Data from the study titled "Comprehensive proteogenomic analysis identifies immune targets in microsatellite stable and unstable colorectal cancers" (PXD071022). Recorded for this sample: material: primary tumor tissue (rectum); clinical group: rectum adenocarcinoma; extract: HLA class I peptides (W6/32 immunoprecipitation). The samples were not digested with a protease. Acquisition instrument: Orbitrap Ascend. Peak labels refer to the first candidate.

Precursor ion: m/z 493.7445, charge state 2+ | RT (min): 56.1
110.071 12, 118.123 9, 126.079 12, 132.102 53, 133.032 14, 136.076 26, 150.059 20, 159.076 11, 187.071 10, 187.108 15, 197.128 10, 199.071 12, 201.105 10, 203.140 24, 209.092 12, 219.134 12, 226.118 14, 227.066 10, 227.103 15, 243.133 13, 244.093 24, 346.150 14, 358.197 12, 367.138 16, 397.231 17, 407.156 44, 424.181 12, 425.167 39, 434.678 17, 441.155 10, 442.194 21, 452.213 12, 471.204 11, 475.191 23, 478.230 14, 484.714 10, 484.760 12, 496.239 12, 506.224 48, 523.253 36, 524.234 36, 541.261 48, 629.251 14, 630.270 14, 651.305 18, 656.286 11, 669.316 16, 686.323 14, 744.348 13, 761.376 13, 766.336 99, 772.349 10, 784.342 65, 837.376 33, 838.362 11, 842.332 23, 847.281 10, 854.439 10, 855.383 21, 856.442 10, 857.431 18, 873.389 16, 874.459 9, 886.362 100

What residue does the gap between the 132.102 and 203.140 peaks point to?
The gap amounts to 71.038; the matching residue is alanine (A) at residue mass 71.037.

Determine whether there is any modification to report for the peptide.
None.

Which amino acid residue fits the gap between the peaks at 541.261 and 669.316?
A gap of 128.055 fits glutamine (Q), residue mass 128.059.

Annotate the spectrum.
  132.102 y1
  203.140 y2
  761.376 y7
  226.118 b2
  442.194 b4
  541.261 b5
  669.316 b6
  784.342 b7
  855.383 b8
  744.348 y7-NH3
  209.092 b2-NH3
  424.181 b4-H2O
  425.167 b4-NH3
  523.253 b5-H2O
  524.234 b5-NH3
  651.305 b6-H2O
  766.336 b7-H2O
  837.376 b8-H2O
  838.362 b8-NH3
  159.076 int(DA-CO)
  187.071 int(DA)
  244.093 int(QD)
  656.286 int(PDTVQD)

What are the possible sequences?
QPDTVQDAL (0.99)

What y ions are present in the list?
y1, y2 and y7.

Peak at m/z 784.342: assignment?
That peak, m/z 784.342, is b7: the first 7 residues (QPDTVQD), charge 1+.